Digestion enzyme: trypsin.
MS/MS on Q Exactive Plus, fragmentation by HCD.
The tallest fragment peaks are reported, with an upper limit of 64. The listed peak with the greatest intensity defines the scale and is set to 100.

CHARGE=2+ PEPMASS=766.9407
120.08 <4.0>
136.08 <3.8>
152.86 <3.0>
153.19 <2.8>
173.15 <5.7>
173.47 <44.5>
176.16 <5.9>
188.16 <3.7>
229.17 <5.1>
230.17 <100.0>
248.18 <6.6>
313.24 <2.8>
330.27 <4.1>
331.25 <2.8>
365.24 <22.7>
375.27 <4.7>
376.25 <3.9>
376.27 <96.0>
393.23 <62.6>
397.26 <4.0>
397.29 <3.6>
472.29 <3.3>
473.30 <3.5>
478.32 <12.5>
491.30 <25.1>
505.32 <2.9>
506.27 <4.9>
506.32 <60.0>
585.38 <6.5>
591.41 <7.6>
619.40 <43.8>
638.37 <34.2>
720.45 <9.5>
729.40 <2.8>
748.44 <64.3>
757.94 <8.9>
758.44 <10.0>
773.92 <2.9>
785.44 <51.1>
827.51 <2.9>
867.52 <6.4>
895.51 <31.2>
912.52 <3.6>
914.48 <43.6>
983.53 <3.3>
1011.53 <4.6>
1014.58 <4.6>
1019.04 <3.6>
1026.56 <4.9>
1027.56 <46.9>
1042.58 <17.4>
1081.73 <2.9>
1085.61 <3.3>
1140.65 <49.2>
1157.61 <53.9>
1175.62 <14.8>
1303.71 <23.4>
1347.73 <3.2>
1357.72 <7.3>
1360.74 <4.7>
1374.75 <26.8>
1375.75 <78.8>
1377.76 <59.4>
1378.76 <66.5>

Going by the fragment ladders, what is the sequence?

The precursor ion at m/z 766.9407 carries charge 2+, so its neutral mass is 1531.867 Da.

y ions, from the C-terminus, starting at water plus a proton (19.018):
y1 376.27: +357.25 = K(+229.16)
y2 491.30: +115.03 = D
y3 638.37: +147.07 = F
y4 785.44: +147.07 = F
y5 914.48: +129.04 = E
y6 1027.56: +113.08 = L/I
y7 1140.65: +113.09 = L/I
MH+ minus the last y ion: 392.22 = Y with the terminal +229.16

The b ladder begins at 1.007 (a proton) and is read from the N-terminus:
b1 393.23: +392.22 = Y with the terminal +229.16
b2 506.32: +113.09 = L/I
b3 619.40: +113.08 = L/I
b4 748.44: +129.04 = E
b5 895.51: +147.07 = F
b6 1042.58: +147.07 = F
b7 1157.61: +115.03 = D
The last b ion falls 357.25 short of MH+ minus water, which corresponds to K(+229.16)

The matched peptide reads (+229.16)-YLLEFFDK(+229.16) and has a calculated mass of 1531.869 Da. The steps do not tell L from I, so the letters chosen there are not shown by the ladders.

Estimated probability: 0.99
Fragment annotation: 120.08 -> F immonium | 136.08 -> Y immonium | 230.17 -> whole tag | 365.24 -> a1+ | 376.27 -> y1+ | 393.23 -> b1+ | 478.32 -> a2+ | 491.30 -> y2+ | 506.32 -> b2+ | 591.41 -> a3+ | 619.40 -> b3+ | 638.37 -> y3+ | 720.45 -> a4+ | 748.44 -> b4+ | 757.94 -> precursor-H2O++ | 758.44 -> precursor-H2O++ 13C | 785.44 -> y4+ | 867.52 -> a5+ | 895.51 -> b5+ | 914.48 -> y5+ | 1014.58 -> a6+ | 1027.56 -> y6+ | 1042.58 -> b6+ | 1140.65 -> y7+ | 1157.61 -> b7+